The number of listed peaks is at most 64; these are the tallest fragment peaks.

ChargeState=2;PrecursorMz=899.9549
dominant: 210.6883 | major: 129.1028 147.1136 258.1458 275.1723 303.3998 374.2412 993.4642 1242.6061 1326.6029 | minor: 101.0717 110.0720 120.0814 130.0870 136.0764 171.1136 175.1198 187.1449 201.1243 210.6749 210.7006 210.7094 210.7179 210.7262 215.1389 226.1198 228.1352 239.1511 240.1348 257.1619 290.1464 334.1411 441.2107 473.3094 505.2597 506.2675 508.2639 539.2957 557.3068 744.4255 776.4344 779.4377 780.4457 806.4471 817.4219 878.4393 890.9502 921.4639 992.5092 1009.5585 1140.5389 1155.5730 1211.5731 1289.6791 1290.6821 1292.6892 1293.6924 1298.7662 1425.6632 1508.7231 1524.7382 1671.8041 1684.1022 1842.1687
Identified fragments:
y1	147.1136
y2	275.1723
y3	374.2412
y4	473.3094
y7	806.4471
y8	921.4639
y9	992.5092
y10	1155.5730
y11	1242.6061
b6	557.3068
b9	878.4393
b10	993.4642
b11	1140.5389
b12	1211.5731
b13	1326.6029
b14	1425.6632
b15	1524.7382
y1-H2O	129.1028
y1-NH3	130.0870
y2-H2O	257.1619
y2-NH3	258.1458
b5-NH3	441.2107
b6-H2O	539.2957
precursor-H2O(2+)	890.9502
internal-TV	201.1243
internal-VQ	228.1352
internal-ADF	334.1411
imm(Q)	101.0717
imm(F)	120.0814
imm(Y)	136.0764
Best match: KGNGTVSYADFADVVQK [confident]
Chemical formula: C79H123N21O27 | Bonds covered: 11 of 16 | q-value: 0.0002 | Precursor neutral mass: 1797.895 Da

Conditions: In terms of species, the sample is from Drosophila melanogaster. The digest was prepared with trypsin. Ion dissociation was performed by HCD.